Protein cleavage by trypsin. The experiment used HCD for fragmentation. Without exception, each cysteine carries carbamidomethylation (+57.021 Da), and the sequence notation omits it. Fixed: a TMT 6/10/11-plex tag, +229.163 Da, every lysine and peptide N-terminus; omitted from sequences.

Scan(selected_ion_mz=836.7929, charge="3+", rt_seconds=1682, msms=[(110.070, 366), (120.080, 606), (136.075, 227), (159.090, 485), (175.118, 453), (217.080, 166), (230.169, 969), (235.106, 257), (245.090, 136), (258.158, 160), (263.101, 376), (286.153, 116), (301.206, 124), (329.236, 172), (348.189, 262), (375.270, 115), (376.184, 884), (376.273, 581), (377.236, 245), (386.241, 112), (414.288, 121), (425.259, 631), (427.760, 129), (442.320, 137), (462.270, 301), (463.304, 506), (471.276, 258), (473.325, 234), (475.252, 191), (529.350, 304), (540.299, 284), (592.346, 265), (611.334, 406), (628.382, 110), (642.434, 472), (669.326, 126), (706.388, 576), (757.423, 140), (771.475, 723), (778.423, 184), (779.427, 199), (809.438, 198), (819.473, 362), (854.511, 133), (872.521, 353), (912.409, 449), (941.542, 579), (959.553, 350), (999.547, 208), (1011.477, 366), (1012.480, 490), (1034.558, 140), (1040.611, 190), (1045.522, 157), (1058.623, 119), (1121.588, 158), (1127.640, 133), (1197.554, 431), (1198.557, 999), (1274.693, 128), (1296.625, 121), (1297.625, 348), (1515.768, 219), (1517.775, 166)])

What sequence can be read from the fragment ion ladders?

Neutral precursor mass: 2507.357 Da, from m/z 836.7929 at charge 3+.

y series from the C-terminal end, starting value H2O + H+ (19.018):
y1 376.273: +357.255 = K(+229.16)
y2 463.304: +87.031 = S
y3 592.346: +129.042 = E
y4 706.388: +114.042 = N
y5 819.473: +113.085 = L/I
y7 1034.558: +215.085 = a gap that may be N + T, or Q + S (this step gives no order)
y8 1121.588: +87.030 = S
The gap from the last y ion to the whole peptide (MH+) is 1386.78, which corresponds to an unresolved gap

b series from the N-terminal end, starting value H+ (1.007):
b1 329.236: +328.229 = V with the terminal +229.16
b2 442.320: +113.084 = L/I
b3 529.350: +87.030 = S
b4 642.434: +113.084 = L/I
b5 771.475: +129.041 = E
b6 872.521: +101.046 = T
b7 959.553: +87.032 = S
b8 1058.623: +99.070 = V
b10 1274.693: +216.070 = a gap that may be D + T, or E + S (this step gives no order)

Between the cleavages of b 1274.693 and y 1121.588, by the precursor mass: 113.09 = L/I

Result: VLSLETSV<216.070>LS<215.085>LNESK, incomplete where a mass is shown. Read L as L or I.

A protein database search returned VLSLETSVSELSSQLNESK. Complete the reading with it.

SE accounts for the 216.070 gap (calc. 216.075).
SQ accounts for the 215.085 gap (calc. 215.091).
Its calculated mass is 2507.374 Da, and the precursor gives 2507.357.

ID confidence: 99%
Peaks accounted for:
- y1, 376.273
- y2, 463.304
- y3, 592.346
- y4, 706.388
- y5, 819.473
- y7, 1034.558
- y8, 1121.588
- b1, 329.236
- b2, 442.320
- b3, 529.350
- b4, 642.434
- b5, 771.475
- b6, 872.521
- b7, 959.553
- b8, 1058.623
- b10, 1274.693
- b6-H2O, 854.511
- b7-H2O, 941.542
- b8-H2O, 1040.611
- b9-H2O, 1127.640
- cleaved tag, 230.169